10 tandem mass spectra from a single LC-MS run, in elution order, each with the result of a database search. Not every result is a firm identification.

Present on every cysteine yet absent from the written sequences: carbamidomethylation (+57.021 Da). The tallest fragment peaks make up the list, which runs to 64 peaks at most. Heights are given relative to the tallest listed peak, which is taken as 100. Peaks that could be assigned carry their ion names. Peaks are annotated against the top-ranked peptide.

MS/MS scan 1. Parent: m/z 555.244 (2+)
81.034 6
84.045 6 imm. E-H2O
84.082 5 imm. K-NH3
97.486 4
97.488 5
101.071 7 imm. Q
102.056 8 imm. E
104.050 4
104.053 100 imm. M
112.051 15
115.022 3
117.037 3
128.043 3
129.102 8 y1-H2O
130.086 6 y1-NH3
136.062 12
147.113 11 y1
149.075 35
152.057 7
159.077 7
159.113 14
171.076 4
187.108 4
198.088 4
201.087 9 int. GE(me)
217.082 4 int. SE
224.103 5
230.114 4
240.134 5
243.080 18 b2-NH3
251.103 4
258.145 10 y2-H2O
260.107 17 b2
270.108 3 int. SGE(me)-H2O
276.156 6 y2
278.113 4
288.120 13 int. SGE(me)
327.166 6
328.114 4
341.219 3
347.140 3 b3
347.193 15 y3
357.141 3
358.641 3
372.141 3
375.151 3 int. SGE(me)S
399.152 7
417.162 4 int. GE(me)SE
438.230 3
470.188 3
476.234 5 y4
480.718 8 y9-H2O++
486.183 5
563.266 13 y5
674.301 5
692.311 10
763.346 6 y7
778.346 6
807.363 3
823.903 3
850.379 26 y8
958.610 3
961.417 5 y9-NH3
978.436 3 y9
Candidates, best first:
  MQSGE(me)SEAEK | very weak

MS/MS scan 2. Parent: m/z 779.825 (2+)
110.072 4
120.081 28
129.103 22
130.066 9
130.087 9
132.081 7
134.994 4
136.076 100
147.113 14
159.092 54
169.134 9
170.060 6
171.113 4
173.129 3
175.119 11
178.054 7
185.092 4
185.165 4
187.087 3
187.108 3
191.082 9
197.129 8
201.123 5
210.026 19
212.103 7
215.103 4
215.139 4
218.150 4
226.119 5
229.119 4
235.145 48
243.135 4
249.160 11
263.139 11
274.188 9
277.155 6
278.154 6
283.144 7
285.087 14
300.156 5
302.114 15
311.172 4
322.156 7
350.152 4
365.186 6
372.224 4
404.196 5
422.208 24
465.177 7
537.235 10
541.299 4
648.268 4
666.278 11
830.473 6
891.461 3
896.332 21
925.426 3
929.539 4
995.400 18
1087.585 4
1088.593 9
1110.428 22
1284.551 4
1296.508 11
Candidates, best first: not identified

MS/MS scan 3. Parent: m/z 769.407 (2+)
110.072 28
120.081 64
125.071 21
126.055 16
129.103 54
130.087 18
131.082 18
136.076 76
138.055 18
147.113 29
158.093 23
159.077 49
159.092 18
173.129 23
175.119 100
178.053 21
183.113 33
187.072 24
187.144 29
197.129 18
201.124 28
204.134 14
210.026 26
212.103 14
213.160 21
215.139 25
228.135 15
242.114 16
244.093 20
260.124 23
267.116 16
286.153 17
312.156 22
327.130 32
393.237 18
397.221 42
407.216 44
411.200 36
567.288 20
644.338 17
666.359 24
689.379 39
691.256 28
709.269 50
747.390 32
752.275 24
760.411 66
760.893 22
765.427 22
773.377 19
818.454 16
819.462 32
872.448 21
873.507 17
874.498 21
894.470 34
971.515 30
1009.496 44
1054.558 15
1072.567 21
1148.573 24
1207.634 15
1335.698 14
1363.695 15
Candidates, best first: none found

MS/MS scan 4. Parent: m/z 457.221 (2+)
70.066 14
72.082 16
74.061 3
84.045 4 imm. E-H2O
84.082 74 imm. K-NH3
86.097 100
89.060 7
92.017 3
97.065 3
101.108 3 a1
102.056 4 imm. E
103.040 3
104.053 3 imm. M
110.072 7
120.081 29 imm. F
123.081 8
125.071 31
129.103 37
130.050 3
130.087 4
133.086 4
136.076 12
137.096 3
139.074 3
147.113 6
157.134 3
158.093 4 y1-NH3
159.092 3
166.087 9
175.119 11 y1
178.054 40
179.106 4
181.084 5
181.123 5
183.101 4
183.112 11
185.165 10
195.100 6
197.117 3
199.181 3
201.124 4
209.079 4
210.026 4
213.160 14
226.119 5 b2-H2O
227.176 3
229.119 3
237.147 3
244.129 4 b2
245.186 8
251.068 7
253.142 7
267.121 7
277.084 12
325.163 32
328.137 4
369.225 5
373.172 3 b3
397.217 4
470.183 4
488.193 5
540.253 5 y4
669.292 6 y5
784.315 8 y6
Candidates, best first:
  KDEFSMR with an M+1 precursor | weak

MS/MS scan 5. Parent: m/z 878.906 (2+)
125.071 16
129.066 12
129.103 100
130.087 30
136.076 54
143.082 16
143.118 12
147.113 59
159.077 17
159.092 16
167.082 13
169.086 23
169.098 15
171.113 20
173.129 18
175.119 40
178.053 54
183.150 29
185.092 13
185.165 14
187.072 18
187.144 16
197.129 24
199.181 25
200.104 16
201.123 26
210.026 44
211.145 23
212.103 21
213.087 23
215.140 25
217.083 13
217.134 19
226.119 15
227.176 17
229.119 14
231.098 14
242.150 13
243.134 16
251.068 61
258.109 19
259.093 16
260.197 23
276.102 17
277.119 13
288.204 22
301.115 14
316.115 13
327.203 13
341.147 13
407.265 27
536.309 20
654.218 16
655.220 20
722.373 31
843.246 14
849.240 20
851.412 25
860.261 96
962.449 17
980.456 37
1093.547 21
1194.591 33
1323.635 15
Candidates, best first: no reliable match

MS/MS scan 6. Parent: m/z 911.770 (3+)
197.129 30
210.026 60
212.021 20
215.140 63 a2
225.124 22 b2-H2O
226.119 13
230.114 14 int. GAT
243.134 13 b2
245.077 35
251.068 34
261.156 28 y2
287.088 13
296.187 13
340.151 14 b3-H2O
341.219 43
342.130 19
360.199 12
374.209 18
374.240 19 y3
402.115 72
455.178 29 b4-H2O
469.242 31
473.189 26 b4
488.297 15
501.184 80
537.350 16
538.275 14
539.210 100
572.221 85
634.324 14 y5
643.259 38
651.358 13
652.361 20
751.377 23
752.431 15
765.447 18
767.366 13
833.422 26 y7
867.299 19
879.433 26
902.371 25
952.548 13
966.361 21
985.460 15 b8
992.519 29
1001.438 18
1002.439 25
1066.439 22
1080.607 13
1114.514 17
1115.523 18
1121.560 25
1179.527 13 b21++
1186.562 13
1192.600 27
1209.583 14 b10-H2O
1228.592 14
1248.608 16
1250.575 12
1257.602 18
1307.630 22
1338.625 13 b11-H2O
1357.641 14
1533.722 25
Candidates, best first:
  ELDDLNERLEEQGGATQAQMELNK with an M+2 precursor | strong
Formula: C111H183N33O45S

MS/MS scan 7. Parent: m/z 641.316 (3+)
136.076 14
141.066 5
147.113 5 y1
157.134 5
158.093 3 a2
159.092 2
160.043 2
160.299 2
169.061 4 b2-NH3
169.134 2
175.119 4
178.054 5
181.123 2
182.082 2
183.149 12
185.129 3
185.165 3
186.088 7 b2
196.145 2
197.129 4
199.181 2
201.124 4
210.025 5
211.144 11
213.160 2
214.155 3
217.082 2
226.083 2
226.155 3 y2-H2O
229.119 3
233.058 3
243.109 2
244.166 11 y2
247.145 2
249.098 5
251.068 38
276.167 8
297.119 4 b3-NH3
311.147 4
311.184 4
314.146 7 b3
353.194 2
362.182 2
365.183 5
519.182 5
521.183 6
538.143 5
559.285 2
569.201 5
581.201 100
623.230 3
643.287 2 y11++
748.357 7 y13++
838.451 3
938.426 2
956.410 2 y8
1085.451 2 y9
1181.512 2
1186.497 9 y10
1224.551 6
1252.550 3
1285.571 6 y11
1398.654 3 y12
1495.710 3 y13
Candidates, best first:
  ANQLPLVTEFNDENAPK with a sodium ion in place of a proton (+21.982 Da); the site is not settled | strong

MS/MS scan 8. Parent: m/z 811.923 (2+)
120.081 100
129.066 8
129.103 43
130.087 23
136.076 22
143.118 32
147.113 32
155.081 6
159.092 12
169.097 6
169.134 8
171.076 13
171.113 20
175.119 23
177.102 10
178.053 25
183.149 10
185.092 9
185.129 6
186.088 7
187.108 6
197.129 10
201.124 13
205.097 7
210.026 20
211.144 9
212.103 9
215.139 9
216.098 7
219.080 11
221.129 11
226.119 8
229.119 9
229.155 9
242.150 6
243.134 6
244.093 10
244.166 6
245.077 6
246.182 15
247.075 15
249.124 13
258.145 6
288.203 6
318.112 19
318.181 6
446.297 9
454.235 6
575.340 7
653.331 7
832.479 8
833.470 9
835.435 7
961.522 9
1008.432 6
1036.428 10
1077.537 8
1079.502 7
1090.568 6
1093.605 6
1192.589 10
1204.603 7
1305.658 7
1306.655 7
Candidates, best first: no reliable match

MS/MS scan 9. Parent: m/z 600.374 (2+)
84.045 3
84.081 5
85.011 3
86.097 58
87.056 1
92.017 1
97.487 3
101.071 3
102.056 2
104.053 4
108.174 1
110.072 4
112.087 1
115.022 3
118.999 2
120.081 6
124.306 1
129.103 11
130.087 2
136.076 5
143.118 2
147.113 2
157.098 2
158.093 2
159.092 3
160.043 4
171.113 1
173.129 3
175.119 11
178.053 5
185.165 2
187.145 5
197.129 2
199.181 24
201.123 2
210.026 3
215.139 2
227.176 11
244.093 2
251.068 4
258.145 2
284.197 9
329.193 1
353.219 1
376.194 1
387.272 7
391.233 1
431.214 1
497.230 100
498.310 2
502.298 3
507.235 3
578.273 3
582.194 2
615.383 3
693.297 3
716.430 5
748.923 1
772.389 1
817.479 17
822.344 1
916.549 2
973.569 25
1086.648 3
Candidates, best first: unidentified

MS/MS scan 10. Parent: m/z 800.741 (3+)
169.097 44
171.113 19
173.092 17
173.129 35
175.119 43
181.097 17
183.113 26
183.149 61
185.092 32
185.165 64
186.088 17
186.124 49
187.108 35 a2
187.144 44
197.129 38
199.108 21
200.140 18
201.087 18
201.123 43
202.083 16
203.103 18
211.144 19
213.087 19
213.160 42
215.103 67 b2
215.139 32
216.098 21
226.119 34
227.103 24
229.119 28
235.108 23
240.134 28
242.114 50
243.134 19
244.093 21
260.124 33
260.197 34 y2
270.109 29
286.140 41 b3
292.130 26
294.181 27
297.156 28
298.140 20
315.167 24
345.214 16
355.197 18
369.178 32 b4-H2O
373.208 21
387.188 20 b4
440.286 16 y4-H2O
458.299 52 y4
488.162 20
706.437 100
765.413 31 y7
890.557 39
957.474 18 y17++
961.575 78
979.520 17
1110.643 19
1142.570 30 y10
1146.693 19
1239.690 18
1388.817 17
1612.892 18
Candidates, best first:
  VDATVESDLAQKYDVSGYPTLK with an M+1 precursor | strong
Formula: C106H167N25O38

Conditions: Protease used: trypsin. Acquired on Q Exactive with HCD.